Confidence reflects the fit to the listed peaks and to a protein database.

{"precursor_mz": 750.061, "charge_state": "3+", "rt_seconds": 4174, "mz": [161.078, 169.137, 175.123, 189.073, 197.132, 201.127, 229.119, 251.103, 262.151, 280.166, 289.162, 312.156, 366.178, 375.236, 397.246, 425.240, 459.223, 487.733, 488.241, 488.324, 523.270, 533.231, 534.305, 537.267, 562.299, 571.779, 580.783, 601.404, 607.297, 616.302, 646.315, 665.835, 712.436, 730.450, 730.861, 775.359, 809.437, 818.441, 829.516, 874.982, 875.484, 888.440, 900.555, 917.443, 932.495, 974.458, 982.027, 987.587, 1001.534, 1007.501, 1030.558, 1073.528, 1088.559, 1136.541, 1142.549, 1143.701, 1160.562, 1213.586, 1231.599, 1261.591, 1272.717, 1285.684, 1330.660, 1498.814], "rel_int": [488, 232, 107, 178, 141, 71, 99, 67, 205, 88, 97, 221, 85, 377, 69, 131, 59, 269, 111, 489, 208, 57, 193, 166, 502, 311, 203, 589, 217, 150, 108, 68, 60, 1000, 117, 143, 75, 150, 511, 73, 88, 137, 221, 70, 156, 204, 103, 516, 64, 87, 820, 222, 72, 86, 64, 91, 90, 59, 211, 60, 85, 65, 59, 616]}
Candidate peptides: {"GMPVDIHPEEGVSAVELILSR": "99%"}
Formula: C98H162N26O32S
Explained intensity: 60%
Cleavages seen: 15 of 20
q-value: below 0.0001
Protein match: DNA topoisomerase 4 subunit B (parE, A0A6L9JRN0)
Residues: 74-94
Stretches of unproven order: G1-M2, P8-E9, E10-V12, S20-R21
Fragment matches: y6 at 730.45; y19++ at 1030.56; y14 at 1498.81; y5 at 601.40; y9 at 987.59; y7 at 829.52; int. PVDIH at 562.30; y4 at 488.32; y3 at 375.24; int. PV-CO at 169.14; int. PVD at 312.16; y8 at 900.56; y2 at 262.15; y17++ at 932.50; y15++ at 818.44; int. PV at 197.13; int. PVDI at 425.24; y18++ at 982.03; int. DI at 229.12; y16++ isotope at 875.48; y12 at 1272.72; int. DIH at 366.18; y15-H2O++ at 809.44; y16++ at 874.98; int. LS at 201.13; y6-H2O at 712.44; b12 at 1261.59
Likely co-fragmented peptide: IFTEDGVSIPVTVIEIEDNR, charge 3, m/z 749.39; its peaks: y1 at 175.12; y2 at 289.16; y4 at 533.23; y5 at 646.32; y6 at 775.36; y7 at 888.44; y9 at 1088.56

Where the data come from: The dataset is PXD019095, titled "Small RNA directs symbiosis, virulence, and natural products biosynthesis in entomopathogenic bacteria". The sample under study is from Photorhabdus laumondii. The proteins had been digested by trypsin. The experiment used Q Exactive as its mass spectrometer.